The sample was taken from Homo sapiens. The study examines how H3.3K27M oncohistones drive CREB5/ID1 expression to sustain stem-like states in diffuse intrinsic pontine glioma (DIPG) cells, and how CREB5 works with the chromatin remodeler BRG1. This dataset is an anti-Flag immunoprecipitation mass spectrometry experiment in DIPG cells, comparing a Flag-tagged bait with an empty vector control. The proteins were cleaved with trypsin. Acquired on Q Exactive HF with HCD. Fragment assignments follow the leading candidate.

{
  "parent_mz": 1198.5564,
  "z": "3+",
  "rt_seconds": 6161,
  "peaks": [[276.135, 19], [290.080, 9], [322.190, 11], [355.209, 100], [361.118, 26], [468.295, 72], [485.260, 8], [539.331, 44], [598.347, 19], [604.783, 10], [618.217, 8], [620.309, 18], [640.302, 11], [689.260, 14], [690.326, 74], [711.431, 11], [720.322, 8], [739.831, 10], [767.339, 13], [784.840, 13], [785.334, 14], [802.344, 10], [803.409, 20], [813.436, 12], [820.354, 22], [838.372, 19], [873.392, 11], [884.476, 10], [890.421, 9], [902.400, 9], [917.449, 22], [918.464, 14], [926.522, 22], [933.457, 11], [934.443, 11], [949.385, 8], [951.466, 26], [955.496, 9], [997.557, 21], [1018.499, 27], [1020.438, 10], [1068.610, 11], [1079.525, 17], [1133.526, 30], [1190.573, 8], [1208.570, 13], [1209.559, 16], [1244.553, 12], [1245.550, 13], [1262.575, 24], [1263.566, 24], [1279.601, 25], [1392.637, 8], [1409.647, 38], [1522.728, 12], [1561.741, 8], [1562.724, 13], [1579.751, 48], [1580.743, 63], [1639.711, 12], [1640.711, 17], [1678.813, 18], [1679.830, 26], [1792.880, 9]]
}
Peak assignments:
- y3 +HAK, 355.209
- y4 +I, 468.295
- y5 +A, 539.331
- y6 +C(triox), 690.326
- y7 +L, 803.409
- y8 +N, 917.449
- y9 +T, 1018.499
- y10 +D, 1133.526
- y11 +E, 1262.575
- y12 +F, 1409.647
- y13 +L, 1522.728
- y14 +G, 1579.751
- y15 +V, 1678.813
- b2 +FQ, 276.135
- b6, 620.309
- b7 +M(ox), 767.339
- b8 +A, 838.372
- b9 +L, 951.466
- b10 +Q, 1079.525
- b11 +E, 1208.570
- b12 +A, 1279.601
- b15 +C(cam)EA, 1639.711
- y11-H2O, 1244.553
- y11-NH3, 1245.550
- y14-H2O, 1561.741
- y14-NH3, 1562.724
- b9-H2O, 933.457
- b9-NH3, 934.443
- internal-C(cam)E, 290.080
- internal-AIH, 322.190
- internal-EAC(cam), 361.118
- y14 M+1, 1580.743
- b15 M+1, 1640.711
- y15 M+1, 1679.830
Candidate: FQSSAVM(ox)ALQEAC(cam)EAYLVGLFEDTNLC(triox)AIHAK, fairly high, 90%
Elemental formula: C155H241N39O53S3
Source protein: Histone H3.1 (H3C1, P68431)
Protein positions: 85-116
Protein's organism: Homo sapiens
Stretches of unproven order: F1-Q2, S3-V6, C13-A15, Y16-L17, H30-K32